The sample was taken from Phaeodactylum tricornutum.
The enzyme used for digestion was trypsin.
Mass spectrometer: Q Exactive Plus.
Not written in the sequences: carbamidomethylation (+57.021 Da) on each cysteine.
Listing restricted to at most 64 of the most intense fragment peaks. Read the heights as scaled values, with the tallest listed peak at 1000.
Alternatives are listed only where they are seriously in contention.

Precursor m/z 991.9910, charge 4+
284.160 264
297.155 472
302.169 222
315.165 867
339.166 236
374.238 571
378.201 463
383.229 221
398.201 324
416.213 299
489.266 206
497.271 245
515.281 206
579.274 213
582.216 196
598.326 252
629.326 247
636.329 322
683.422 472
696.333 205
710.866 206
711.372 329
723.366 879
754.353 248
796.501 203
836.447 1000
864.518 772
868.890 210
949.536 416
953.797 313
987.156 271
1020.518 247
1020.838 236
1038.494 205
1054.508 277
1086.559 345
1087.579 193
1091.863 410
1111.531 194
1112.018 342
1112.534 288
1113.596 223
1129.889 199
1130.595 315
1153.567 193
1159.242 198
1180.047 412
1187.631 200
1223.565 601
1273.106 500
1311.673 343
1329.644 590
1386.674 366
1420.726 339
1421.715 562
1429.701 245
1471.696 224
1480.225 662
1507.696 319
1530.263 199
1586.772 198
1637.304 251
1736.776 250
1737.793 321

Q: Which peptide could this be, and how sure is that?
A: TYLNSLTNVTSIIVSHDSGLLNDCCTHILSFDNLK
Reliability: 99%
Other candidates: none

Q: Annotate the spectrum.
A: 374.238 [y3+]; 489.266 [y4+]; 636.329 [y5+]; 723.366 [y6+]; 836.447 [y7+]; 949.536 [y8+]; 1187.631 [y10+]; 1507.696 [y12+]; 754.353 [y12++]; 1736.776 [y14+]; 868.890 [y14++]; 1111.531 [y19++]; 1180.047 [y20++]; 1223.565 [y21++]; 1273.106 [y22++]; 1329.644 [y23++]; 1429.701 [y25++]; 1480.225 [y26++]; 987.156 [y26+++]; 1586.772 [y28++]; 1637.304 [y29++]; 1091.863 [y29+++]; 378.201 [b3+]; 579.274 [b5+]; 1471.696 [y26-NH3++]; 284.160 [SLT-H2O internal]; 297.155 [LNS-H2O internal]; 302.169 [SLT internal]; 315.165 [LNS internal]; 416.213 [NSLT internal]; 1737.793 [y14+ M+1]